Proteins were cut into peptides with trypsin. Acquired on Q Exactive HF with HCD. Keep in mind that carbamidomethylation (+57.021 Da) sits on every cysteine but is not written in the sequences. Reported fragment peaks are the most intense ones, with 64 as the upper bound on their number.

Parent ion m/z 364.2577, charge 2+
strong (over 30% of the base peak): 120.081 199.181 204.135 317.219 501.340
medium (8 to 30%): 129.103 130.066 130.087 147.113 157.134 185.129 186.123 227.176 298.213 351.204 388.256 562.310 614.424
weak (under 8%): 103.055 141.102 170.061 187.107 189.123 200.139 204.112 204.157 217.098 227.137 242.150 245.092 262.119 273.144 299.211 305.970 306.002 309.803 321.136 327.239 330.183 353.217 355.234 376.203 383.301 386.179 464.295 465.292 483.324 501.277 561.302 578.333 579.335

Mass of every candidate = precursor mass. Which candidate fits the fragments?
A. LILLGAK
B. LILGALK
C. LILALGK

Answer: C

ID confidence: almost certain, 99%
Fragment ions:
y1-H2O: 129.103
y1-NH3: 130.087
y1: 147.113
internal LA-CO: 157.134
internal LA: 185.129
y2-H2O: 186.123
y2-NH3: 187.107
a2: 199.181
y2: 204.135
b2: 227.176
internal ALG: 242.150
internal ILA: 298.213
y3-H2O: 299.211
y3: 317.219
internal LALG: 355.234
y4: 388.256
y5: 501.340
y6: 614.424